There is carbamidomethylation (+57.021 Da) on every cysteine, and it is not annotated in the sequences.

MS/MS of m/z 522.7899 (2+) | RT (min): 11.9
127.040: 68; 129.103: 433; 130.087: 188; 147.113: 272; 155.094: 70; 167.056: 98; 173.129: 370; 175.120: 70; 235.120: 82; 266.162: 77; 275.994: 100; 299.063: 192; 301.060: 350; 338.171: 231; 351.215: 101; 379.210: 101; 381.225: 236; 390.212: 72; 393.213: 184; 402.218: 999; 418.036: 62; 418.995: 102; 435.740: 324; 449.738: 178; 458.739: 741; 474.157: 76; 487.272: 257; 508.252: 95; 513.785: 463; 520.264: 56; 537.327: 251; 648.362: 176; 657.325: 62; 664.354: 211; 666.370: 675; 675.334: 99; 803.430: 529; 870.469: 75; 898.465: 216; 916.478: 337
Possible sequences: {"AGLHERPHK": "99%"}
Elemental formula: C45H73N17O12; Monoisotopic mass: 1043.5625 Da; Bond coverage: 6 of 8; Source protein: Ubiquitin carboxyl-terminal hydrolase 42 (USP42, Q9H9J4); Residues: 1086-1094; Protein's organism: Homo sapiens; Observed mass: 1043.565 Da; Stretches of unproven order: G2-L3, P7-H8
Peak annotations:
y1-18: 129.103
y1-17: 130.087
y1: 147.113
int(PH): 235.120
y2-18: 266.162
a4: 351.215
b4: 379.210
y3: 381.225
y6-18^2: 393.213
y6^2: 402.218
b8^2: 449.738
y8^2: 487.272
b5: 508.252
p-18^2: 513.785
int(HERP): 520.264
y4: 537.327
y5-18: 648.362
b6: 664.354
y5: 666.370
y6: 803.430
a8: 870.469
b8: 898.465

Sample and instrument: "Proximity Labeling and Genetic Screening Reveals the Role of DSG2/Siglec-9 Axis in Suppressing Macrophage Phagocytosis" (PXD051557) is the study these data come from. Derived from Homo sapiens. Experimental condition: strain: A375 melanoma cell line; material: cells; extract: streptavidin enrichment of biotinylated proteins. Proteins were subjected to digestion with trypsin. MS2 spectra: HCD, acquired on Q Exactive.